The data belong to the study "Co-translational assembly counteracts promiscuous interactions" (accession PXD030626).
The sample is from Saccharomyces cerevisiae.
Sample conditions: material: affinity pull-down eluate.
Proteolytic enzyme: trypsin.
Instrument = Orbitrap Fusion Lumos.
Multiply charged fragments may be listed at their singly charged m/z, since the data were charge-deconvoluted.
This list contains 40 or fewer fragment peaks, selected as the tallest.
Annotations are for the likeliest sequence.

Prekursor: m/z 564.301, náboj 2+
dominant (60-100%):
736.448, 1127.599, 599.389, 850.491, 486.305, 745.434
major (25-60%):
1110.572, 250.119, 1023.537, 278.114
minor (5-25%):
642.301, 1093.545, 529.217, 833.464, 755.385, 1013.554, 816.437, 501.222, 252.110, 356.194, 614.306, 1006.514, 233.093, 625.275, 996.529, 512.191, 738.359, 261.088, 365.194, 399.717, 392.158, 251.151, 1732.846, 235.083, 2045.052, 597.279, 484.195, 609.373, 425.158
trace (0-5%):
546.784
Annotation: {"486.305": "y4", "599.389": "y5", "736.448": "y6", "850.491": "y7", "1013.554": "y8", "278.114": "b2", "392.158": "b3", "529.217": "b4", "642.301": "b5", "755.385": "b6", "356.194": "y3-17", "833.464": "y7-17", "996.529": "y8-17", "261.088": "b2-17", "512.191": "b4-17", "625.275": "b5-17", "738.359": "b6-17", "250.119": "a2", "501.222": "a4", "614.306": "a5", "1127.599": "parent", "251.151": "internal HL", "252.110": "internal NH", "365.194": "internal NHL"}
Top candidate: NYNHLLPTR
Chance of being right: 99%
Modifications: none | Chemical formula: C50H78N16O14 | Share of listed intensity explained: 73% | Bond coverage: 6 of 8 | Measured neutral mass: 1126.587 Da | Residues whose order the peaks leave open: P7-R9